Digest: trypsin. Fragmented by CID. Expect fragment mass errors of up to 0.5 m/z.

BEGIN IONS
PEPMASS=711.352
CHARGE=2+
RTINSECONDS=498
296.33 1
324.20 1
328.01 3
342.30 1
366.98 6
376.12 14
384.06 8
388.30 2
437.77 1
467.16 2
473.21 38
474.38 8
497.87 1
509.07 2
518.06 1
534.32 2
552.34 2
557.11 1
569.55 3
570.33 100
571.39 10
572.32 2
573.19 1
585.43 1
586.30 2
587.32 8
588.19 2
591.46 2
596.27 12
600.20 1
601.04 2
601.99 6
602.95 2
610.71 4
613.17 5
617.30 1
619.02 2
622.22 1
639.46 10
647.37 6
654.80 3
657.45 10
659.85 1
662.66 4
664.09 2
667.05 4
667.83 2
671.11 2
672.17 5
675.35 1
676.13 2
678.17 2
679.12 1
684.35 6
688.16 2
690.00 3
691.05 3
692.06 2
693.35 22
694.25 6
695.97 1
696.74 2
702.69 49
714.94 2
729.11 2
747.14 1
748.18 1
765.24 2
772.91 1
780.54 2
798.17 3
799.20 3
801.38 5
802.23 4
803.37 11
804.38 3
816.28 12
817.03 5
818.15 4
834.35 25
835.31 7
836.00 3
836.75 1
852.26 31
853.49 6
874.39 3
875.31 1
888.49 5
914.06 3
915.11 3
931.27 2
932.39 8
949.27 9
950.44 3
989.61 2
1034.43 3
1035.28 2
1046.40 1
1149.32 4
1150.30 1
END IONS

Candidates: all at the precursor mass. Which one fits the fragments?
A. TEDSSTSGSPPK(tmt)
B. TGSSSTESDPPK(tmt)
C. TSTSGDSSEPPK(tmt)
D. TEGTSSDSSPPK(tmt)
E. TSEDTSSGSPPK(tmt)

The answer is E. Matched ions (b and y): 11 for A, 7 for B, 7 for C, 10 for D and 14 for E.

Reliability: secure, 99%
Labelled peaks:
y1: 376.12
y2: 473.21
y2 isotope: 474.38
y3: 570.33
y3 isotope: 571.39
y4: 657.45
parent-H2O++: 702.69
b8: 765.24
y6: 801.38
b9-H2O: 834.35
b9-H2O isotope: 835.31
b9: 852.26
y7: 888.49
b10-H2O: 931.27
b10: 949.27
b10 isotope: 950.44